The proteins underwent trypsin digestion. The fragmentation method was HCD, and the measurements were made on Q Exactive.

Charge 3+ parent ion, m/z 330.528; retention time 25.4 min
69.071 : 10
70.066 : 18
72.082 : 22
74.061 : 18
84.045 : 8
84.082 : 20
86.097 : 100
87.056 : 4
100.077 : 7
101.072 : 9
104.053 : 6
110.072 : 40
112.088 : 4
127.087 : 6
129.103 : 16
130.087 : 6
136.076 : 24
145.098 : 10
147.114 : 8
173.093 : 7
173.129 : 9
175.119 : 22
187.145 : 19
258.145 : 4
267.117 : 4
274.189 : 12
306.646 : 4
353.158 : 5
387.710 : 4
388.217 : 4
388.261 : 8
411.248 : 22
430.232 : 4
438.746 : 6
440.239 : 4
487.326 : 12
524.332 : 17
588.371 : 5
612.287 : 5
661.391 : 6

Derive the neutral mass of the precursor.
(m/z − 1.00728) × 3 = 988.562 Da.

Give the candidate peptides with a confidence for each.
ITNHIHVR, 99%

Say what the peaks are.
175.119 y1, 274.189 y2, 411.248 y3, 524.332 y4, 661.391 y5, 388.217 y6^2+, 438.746 y7^2+, 430.232 y7-NH3^2+, 187.145 a2, 353.158 int(TNH), 72.082 immonium V, 74.061 immonium T, 86.097 immonium L/I, 87.056 immonium N, 110.072 immonium H, 112.088 immonium R-NH3

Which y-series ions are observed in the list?
y1, y2, y3, y4, y5, y6 and y7.